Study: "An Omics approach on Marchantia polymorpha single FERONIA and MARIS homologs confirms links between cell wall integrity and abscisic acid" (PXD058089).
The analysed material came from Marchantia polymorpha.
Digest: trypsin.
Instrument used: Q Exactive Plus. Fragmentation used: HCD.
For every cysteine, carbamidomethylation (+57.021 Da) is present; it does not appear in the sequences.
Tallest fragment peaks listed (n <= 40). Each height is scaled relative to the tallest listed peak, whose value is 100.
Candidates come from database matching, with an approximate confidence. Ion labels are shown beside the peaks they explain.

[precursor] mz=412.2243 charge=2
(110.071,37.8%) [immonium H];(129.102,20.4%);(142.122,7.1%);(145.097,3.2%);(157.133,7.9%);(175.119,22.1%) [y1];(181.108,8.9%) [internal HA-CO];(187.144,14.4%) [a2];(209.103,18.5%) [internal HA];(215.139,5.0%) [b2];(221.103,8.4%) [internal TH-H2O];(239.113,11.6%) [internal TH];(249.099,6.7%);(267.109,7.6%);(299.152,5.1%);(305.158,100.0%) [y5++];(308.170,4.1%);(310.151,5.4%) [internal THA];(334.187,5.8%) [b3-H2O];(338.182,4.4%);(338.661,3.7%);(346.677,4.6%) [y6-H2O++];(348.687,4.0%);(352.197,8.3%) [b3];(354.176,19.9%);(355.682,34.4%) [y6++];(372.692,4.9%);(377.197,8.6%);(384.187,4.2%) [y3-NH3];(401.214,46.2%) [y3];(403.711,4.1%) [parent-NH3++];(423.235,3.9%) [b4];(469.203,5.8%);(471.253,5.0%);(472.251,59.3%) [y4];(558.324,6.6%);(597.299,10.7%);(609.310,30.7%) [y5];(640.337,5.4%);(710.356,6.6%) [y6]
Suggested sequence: LTHAPER [firm, 99%]
PTMs: none | Backbone bonds with an ion: 5 of 6 | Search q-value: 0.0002 | From protein: Methyltransferase (AXG93_3791s1070, A0A176WNM5) | Order not shown by the fragments: P5-E6